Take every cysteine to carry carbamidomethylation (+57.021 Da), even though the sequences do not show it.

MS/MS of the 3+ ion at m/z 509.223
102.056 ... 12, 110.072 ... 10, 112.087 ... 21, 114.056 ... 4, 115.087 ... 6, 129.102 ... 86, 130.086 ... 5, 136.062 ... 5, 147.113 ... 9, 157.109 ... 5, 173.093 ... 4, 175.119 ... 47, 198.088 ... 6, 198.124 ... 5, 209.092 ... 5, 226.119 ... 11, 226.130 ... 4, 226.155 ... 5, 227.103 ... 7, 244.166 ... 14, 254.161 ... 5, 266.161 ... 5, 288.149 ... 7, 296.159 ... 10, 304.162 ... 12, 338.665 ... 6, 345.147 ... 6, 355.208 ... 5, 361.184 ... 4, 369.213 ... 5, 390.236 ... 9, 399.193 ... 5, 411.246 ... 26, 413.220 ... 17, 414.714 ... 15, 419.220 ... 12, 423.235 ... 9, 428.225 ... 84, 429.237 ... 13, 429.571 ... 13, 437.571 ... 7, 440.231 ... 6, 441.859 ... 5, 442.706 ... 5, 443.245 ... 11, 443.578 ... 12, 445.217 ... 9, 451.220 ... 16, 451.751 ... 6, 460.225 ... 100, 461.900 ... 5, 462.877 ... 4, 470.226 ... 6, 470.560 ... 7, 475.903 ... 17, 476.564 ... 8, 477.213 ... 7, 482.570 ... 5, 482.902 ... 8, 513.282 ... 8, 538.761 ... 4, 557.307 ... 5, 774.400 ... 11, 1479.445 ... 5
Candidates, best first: not identified
Measured neutral mass: 1524.647 Da

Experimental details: The biological material was derived from Homo sapiens. Recorded for this sample: material: cultured cells (cell line). What were the spectra measured on? Q Exactive HF.